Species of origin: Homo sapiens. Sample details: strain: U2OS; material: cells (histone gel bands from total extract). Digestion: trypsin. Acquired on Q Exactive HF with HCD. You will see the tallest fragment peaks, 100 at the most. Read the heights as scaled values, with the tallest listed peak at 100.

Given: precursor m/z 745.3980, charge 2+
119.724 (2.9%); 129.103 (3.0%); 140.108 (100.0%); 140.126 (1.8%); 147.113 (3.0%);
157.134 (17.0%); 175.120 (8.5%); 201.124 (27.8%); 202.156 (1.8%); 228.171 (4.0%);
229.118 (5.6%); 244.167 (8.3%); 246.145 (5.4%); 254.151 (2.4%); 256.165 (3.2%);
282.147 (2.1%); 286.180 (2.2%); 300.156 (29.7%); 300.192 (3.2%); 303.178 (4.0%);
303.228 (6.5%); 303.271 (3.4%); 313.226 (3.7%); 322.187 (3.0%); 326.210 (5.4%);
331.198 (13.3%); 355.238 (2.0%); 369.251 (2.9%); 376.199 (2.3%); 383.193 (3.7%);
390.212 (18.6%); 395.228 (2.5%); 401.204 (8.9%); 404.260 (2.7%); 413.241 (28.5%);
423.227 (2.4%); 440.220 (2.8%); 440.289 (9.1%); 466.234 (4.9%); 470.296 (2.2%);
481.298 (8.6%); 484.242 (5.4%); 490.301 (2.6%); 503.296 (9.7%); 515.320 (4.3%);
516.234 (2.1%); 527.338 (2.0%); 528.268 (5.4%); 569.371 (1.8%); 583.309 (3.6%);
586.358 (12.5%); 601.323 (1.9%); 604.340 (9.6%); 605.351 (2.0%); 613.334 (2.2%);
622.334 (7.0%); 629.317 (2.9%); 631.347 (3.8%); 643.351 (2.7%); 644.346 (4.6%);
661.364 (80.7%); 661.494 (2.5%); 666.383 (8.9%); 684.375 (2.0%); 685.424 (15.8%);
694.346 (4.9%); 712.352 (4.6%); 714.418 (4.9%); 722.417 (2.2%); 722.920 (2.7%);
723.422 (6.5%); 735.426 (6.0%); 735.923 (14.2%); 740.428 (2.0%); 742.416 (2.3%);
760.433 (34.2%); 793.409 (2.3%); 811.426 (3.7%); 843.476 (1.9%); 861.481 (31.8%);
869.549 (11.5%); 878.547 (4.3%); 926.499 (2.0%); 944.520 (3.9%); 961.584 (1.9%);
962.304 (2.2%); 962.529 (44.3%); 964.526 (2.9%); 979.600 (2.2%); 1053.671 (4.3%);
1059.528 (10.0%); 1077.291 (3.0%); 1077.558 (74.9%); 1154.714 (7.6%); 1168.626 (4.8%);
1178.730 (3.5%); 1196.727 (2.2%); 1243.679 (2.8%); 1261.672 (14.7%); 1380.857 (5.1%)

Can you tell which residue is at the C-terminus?
Arginine (R)

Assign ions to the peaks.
{"y1": 175.120, "a2": 201.124, "b2": 229.118, "int(K(+56.03)D)": 300.156, "y2": 303.178, "int(K(+56.03)DT-H2O)": 383.193, "y3": 390.212, "b3-H2O": 395.228, "int(K(+56.03)DT)": 401.204, "b3": 413.241, "y4": 503.296, "b4": 528.268, "a5": 601.323, "y5": 604.340, "y11-H2O²⁺": 622.334, "b5": 629.317, "y11²⁺": 631.347, "y6-H2O": 643.351, "y6": 661.364, "b6-H2O": 712.352, "y7-H2O": 742.416, "y7": 760.433, "b7-H2O": 811.426, "y8-H2O": 843.476, "y8": 861.481, "y9-H2O": 944.520, "y9": 962.529, "y10": 1077.558, "y11-H2O": 1243.679, "y11": 1261.672}

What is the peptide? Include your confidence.
1. DIK(+56.03)DTTVGTLSQR	fairly confident, 90%

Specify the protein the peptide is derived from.
26S proteasome non-ATPase regulatory subunit 7 (PSMD7, P51665), residues 178 to 190.

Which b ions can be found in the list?
b2, b3, b4 and b5.

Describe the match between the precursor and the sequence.
Referenced to the computed m/z of 745.3965, the error is +2.1 ppm.

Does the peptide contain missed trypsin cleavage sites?
Missed cleavages: none.